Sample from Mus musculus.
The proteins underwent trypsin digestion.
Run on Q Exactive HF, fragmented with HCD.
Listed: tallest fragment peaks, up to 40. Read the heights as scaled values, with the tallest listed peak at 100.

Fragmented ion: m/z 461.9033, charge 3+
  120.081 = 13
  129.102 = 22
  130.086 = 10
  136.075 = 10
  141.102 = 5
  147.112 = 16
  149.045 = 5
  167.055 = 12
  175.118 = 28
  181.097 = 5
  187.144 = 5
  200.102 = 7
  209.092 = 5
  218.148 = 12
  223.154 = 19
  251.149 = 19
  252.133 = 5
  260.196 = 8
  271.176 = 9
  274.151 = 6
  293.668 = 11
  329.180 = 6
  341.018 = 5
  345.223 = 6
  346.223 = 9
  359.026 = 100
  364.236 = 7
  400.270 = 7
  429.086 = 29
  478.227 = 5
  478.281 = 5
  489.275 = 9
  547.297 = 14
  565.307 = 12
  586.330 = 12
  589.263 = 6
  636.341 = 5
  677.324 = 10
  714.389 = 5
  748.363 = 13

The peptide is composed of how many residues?
Number of residues: 13.

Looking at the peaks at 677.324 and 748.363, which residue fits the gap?
The two peaks differ by 71.039; this matches alanine (A), residue mass 71.037.

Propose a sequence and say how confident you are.
HIINSAAAQMEAK
Reliability: very strong
Close rivals: n/a

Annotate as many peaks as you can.
129.102: y1-18
130.086: y1-17
147.112: y1
218.148: y2
223.154: a2
251.149: b2
274.151: b5-18^2
329.180: y3-18
346.223: b3-18
364.236: b3
478.227: y4
478.281: b4
547.297: b5-18
565.307: b5
589.263: y5-17
636.341: b6
677.324: y6
748.363: y7

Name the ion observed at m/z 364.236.
The peak at m/z 364.236 belongs to b3, i.e. the first 3 residues (HII), charge 1+.